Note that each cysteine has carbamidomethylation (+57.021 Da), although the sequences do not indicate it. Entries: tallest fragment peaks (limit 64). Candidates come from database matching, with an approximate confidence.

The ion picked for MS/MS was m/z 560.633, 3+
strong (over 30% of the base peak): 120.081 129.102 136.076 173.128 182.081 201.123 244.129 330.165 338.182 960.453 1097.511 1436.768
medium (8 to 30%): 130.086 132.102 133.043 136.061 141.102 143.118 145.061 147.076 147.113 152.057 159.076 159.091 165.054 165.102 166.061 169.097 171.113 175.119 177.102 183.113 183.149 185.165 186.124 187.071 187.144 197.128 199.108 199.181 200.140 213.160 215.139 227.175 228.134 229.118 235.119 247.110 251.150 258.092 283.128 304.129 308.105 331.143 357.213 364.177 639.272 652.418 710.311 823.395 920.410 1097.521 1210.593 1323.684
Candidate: SGVLIIHHLQEDYR
Reliability: 0.99
Other contenders: none
Elemental formula: C75H118N22O22
Calculated monoisotopic mass: 1678.8791 Da
Bonds covered: 10 of 13
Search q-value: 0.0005
Source protein: Glucose-6-phosphatase 2 (G6pc2, Q9Z186)
Precursor neutral mass: 1678.877 Da
Order not fixed by the main ion series: S1-G2, Q10-D12
Identified fragments: {"338.182": "y2", "960.453": "y7", "136.076": "immonium Y", "244.129": "b3", "1097.511": "y8", "1436.768": "y11", "175.119": "y1", "357.213": "b4", "1323.684": "y10", "823.395": "y6", "1210.593": "y9", "145.061": "b2", "710.311": "y5"}

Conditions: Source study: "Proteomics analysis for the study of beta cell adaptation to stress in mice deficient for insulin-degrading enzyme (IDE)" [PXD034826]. The sample was obtained from Mus musculus. Experimental condition: strain: NOD; material: pancreatic islets. The digestion used trypsin. Analysis was carried out on timsTOF. Where isotope peaks gave a fragment's charge, it was converted to its singly charged m/z.